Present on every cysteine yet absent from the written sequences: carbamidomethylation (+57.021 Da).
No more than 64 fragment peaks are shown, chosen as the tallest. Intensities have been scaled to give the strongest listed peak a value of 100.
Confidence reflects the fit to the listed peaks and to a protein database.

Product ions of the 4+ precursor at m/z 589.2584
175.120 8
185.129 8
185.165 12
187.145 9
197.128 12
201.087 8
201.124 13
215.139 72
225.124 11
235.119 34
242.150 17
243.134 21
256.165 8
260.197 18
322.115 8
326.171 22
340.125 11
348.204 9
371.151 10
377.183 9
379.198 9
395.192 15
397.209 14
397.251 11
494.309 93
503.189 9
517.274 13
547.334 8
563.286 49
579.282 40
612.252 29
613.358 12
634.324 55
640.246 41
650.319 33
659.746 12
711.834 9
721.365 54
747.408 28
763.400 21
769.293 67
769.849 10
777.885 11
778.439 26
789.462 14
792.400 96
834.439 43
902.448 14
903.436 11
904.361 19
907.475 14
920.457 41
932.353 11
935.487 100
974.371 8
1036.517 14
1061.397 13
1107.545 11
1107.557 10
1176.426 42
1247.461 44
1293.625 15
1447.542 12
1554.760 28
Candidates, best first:
- SDHYHEYEDAAEEFHPHIK [99%]
Modified residues: none
Calculated mass: 2353.0036 Da
Precursor mass error: +0.4 ppm
From protein: Calsequestrin (casq1a, A0A0R4IKE0)
Taxon: Danio rerio
Peak identities: 260.197: y2+, 322.115: b3-H2O+, 340.125: b3+, 348.204: internal-PHI, 397.251: y3+, 494.309: y4+, 503.189: b4+, 612.252: a5+, 640.246: b5+, 659.746: b11++, 711.834: y12++, 769.293: b6+, 778.439: y6+, 904.361: a7+, 907.475: y7+, 932.353: b7+, 1036.517: y8+, 1061.397: b8+, 1107.557: y9+, 1176.426: b9+, 1247.461: b10+, 1293.625: y11+, 1447.542: b12+

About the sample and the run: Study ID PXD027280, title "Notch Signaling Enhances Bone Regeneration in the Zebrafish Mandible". The sample was taken from Danio rerio. Conditions of this sample: material: regenerating mandible tissue. Proteolysis: trypsin. The data come from Q Exactive HF. The software merged each recognised isotope cluster into one peak at charge 1.